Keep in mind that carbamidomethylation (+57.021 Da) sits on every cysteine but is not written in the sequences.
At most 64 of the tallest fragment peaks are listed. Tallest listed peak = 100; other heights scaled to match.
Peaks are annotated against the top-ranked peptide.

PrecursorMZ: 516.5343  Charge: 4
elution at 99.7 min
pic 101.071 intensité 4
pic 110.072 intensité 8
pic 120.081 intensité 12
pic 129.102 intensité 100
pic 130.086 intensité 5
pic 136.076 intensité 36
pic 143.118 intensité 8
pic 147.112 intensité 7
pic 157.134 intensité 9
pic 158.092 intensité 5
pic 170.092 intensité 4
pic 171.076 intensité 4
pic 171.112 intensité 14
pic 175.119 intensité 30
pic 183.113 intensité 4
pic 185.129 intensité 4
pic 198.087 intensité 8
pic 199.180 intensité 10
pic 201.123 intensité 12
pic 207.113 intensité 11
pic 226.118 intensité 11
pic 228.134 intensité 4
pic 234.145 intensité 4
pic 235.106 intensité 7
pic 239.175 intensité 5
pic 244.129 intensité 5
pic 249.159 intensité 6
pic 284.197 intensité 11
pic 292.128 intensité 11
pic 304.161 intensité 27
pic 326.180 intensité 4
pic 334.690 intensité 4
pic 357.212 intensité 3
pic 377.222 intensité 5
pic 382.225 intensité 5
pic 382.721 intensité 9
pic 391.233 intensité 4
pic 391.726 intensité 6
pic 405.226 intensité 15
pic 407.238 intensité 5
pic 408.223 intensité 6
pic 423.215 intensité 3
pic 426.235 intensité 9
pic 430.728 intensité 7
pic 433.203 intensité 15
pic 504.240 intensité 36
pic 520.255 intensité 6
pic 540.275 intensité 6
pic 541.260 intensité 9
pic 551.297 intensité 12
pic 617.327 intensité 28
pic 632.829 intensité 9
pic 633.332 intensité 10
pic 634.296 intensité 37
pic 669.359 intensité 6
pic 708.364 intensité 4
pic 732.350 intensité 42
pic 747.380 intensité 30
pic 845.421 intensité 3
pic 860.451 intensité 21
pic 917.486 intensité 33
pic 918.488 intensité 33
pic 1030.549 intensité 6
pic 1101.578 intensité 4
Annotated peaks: 175.119 y(1); 304.161 y(2); 433.203 y(3); 504.240 y(4); 617.327 y(5); 732.350 y(6); 860.451 y(7); 430.728 y(7)++; 1030.549 y(9); 1101.578 y(10); 551.297 y(10)++; 632.829 y(11)++; 158.092 y(1)-NH3; 198.087 b(2)-H2O; 326.180 b(3)-H2O; 426.235 b(4)-NH3; 540.275 b(5)-H2O; 541.260 b(5)-NH3; 669.359 b(6)-NH3; 334.690 b(6)-H2O++; 391.233 b(7)-H2O++; 391.726 b(7)-NH3++; 101.071 a(1); 143.118 internal GL-CO; 157.134 internal LA-CO; 171.112 internal GL; 185.129 internal LA; 207.113 internal YA-CO; 235.106 internal YA; 244.129 internal DK; 292.128 internal YAG; 357.212 internal DKL; 136.076 Imm-Y; 633.332 y(11)++ 13C
Candidate: QSKVDKLYAGLKDLAEER
Confidence: 99%
Modified residues: none; Intensity explained: 51%; Source protein: Spectrin beta chain, non-erythrocytic 1 (SPTBN1, Q01082); Protein positions: 1673-1690; Stretches of unproven order: Q1-L7, G10-L11

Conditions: The specimen is from Homo sapiens. Cells fractionated into secreted, cytoplasmic and nuclear fractions; nuclear proteins digested; data-dependent bottom-up LC-MS/MS on Q Exactive Orbitrap; MaxQuant label-free quantification. The protease used was trypsin. Fragmentation used: HCD.